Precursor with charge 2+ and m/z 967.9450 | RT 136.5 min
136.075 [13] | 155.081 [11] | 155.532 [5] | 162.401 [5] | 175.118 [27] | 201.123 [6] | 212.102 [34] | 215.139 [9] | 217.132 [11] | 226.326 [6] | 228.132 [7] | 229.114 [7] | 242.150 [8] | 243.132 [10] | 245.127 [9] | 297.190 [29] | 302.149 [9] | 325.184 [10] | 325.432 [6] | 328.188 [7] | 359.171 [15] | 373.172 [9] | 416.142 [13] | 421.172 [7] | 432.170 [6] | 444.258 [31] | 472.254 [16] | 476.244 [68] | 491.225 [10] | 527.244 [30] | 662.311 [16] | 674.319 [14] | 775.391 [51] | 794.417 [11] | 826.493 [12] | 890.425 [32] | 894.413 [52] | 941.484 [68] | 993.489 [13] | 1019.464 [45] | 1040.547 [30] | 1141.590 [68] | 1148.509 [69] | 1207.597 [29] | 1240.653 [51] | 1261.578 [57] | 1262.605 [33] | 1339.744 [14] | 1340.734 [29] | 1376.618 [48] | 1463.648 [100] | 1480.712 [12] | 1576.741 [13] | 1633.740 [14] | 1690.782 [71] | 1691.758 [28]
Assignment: FPGGLSDLEEDIADTAER (90%)
Formula: C82H127N21O33
Monoisotopic mass: 1933.8905 Da
Mass error: -7.8 ppm
Intensity explained: 63%
Cleavages seen: 14 of 17
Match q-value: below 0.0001
What each peak is: 155.081 int PG, 175.118 y1, 201.123 int LS, 212.102 int PGG, 215.139 int LE-CO, 217.132 a2, 228.132 int GGL, 243.132 int LE, 245.127 b2, 302.149 b3, 325.184 int PGGL, 359.171 b4, 373.172 int GLSD, 444.258 a5, 472.254 b5, 476.244 y4, 527.244 int PGGLSD, 662.311 y6, 674.319 b7, 775.391 y7, 890.425 y8, 894.413 y17(2+), 1019.464 y9, 1148.509 y10, 1261.578 y11, 1376.618 y12, 1463.648 y13, 1576.741 y14, 1633.740 y15, 1690.782 y16
Probable second peptide in the scan: SSFSGEVVTVFGSTGFLGR, 2+, precursor 967.49. Ions: 794.417 y8, 941.484 y9, 993.489 b10, 1040.547 y10, 1141.590 y11

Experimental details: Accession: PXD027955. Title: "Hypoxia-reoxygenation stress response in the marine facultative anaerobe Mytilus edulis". Taxon: Mytilus edulis. The sample: material: digestive gland mitochondria; extract: phosphoprotein enrichment; treatment: hypoxia-reoxygenation (10 min anoxia, 15 min reoxygenation). Protease for the digest: trypsin. The experiment used Q Exactive as its mass spectrometer.